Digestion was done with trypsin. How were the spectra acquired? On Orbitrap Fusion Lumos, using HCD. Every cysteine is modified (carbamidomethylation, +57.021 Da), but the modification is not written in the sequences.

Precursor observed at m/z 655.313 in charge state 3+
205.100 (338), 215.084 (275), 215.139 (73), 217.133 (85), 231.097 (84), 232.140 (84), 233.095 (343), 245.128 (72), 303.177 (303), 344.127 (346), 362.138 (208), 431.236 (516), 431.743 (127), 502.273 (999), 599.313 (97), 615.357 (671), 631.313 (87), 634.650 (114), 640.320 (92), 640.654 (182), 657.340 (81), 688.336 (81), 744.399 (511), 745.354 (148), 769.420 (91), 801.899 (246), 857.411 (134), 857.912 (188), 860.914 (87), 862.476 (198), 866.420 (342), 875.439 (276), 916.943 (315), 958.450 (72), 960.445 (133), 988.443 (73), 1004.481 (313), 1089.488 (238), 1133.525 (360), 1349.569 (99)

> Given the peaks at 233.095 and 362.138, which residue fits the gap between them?
Observed difference: 129.043. Matching residue: glutamate (E). Residue mass: 129.043.

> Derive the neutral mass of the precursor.
1962.917 Da, found by subtracting 1.00728 from the m/z and multiplying the difference by 3.

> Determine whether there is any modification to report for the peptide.
Nope.

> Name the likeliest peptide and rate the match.
MTEINNKEEMELAQAGR
ID confidence: 0.99

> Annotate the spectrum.
| m/z | ion |
|---|---|
| 232.140 | y2 |
| 303.177 | y3 |
| 431.236 | y4 |
| 502.273 | y5 |
| 615.357 | y6 |
| 744.399 | y7 |
| 875.439 | y8 |
| 1004.481 | y9 |
| 1133.525 | y10 |
| 631.313 | y11²⁺ |
| 688.336 | y12²⁺ |
| 745.354 | y13²⁺ |
| 801.899 | y14²⁺ |
| 866.420 | y15²⁺ |
| 916.943 | y16²⁺ |
| 233.095 | b2 |
| 362.138 | b3 |
| 960.445 | b8 |
| 1089.488 | b9 |
| 1349.569 | b11 |
| 857.411 | y15-H2O²⁺ |
| 857.912 | y15-NH3²⁺ |
| 215.084 | b2-H2O |
| 344.127 | b3-H2O |
| 205.100 | a2 |
| 231.097 | int(TE) |

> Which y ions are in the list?
y2, y3, y4, y5, y6, y7, y8, y9, y10, y11, y12, y13, y14, y15 and y16.

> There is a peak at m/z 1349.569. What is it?
The annotation at m/z 1349.569 is b11, which stands for the first 11 residues (MTEINNKEEME), charge 1+.

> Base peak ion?
It is y5 at m/z 502.273: the last 5 residues (AQAGR), charge 1+.